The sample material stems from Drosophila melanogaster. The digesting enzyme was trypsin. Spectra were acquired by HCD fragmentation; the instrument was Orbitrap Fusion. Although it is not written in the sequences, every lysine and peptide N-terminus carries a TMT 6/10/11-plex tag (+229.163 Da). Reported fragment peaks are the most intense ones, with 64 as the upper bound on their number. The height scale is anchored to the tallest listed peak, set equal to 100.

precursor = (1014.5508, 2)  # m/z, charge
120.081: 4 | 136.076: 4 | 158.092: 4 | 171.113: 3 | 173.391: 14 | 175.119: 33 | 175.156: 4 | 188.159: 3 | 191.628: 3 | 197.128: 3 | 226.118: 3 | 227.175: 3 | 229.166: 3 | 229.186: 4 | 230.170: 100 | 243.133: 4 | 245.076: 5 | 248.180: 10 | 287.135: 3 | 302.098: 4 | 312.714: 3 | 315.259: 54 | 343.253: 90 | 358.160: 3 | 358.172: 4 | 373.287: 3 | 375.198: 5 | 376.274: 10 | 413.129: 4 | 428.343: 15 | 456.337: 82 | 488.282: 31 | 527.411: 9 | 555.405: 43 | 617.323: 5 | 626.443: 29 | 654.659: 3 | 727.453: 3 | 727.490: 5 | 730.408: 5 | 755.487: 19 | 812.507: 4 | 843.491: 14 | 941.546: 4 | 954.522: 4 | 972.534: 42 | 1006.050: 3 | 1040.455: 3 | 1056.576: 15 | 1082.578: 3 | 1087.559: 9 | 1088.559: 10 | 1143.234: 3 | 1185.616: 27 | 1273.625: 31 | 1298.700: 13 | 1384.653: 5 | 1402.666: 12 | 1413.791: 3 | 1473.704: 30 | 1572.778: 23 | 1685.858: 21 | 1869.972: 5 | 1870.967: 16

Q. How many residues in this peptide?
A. Length: 16 residues.

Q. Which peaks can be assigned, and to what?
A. y1+ +R = 175.119, y3+ +AE = 375.198, y4+ +L = 488.282, y5+ +E = 617.323, y6+ +I = 730.408, y7+ +L = 843.491, y8+ +E = 972.534, y9+ +D = 1087.559, y11+ +GE = 1273.625, y12+ +E = 1402.666, y13+ +A = 1473.704, y14+ +V = 1572.778, y15+ +L = 1685.858, b1+ +L = 343.253, b2+ +L = 456.337, b3+ +V = 555.405, b4+ +A = 626.443, b5+ +E = 755.487, b6+ +G = 812.507, b7+ +E = 941.546, b8+ +D = 1056.576, b9+ +E = 1185.616, b10+ +L = 1298.700, y1-NH3+ = 158.092, y2-NH3+ = 287.135, y3-NH3+ = 358.172, y8-H2O+ = 954.522, y12-H2O+ = 1384.653, a1+ = 315.259, a2+ = 428.343, a3+ = 527.411, a5+ = 727.490, precursor-NH3++ = 1006.050, internal-VA = 171.113, internal-LI = 227.175, internal-EL = 243.133, internal-ED = 245.076, internal-GED = 302.098, internal-DEL = 358.160, whole tag = 230.170, y9+ iso1 = 1088.559

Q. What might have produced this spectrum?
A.
  LLVAEGEDELIELAER 0.90

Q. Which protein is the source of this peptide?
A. Multiple inositol polyphosphate phosphatase 1 (Mipp2, O96420), residues 128 to 143.

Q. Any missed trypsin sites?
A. Count: 0.

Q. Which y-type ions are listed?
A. y1, y3, y4, y5, y6, y7, y8, y9, y11, y12, y13, y14 and y15.